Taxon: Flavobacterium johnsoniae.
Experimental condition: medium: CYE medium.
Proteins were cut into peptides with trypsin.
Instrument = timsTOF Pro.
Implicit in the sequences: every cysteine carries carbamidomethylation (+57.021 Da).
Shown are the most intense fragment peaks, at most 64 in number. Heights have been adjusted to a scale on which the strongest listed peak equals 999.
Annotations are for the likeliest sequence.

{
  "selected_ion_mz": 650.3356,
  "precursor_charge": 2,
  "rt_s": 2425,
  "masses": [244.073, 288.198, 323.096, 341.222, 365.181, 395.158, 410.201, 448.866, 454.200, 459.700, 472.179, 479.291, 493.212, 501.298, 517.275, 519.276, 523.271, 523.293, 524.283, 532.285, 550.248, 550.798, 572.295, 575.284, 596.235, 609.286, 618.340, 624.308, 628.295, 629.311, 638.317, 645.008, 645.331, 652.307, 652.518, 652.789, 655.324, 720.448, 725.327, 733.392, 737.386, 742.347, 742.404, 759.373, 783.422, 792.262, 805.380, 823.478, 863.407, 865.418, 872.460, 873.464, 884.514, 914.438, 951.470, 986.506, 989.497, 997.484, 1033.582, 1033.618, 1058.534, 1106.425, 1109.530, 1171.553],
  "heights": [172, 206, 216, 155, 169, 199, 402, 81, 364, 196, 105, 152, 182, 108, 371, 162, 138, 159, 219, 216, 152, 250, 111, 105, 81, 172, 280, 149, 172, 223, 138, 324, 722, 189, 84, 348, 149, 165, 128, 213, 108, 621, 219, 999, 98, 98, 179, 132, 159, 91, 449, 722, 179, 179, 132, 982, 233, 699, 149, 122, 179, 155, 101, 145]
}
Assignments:
288.20: y2
517.28: y4
645.33: y5
759.37: y6
872.46: y7
986.51: y8
628.30: y5-NH3
742.35: y6-NH3
410.20: b4-H2O
523.29: b5-H2O
638.32: b6-NH3
472.18: internal NQND
Peptide call: EALNLNQNDIR [99%]
Modified residues: none; Calculated mass: 1298.6579 Da; Error: -0.9 ppm; Intensity explained: 35%; Cleavages seen: 6 of 10; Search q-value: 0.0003; Protein: AsmA family protein (Fjoh_3185, A5FF12); Position in protein: 398-408; Taxon: Flavobacterium johnsoniae; Precursor neutral mass: 1298.657 Da; Order not fixed by the main ion series: E1-L3, N8-D9, I10-R11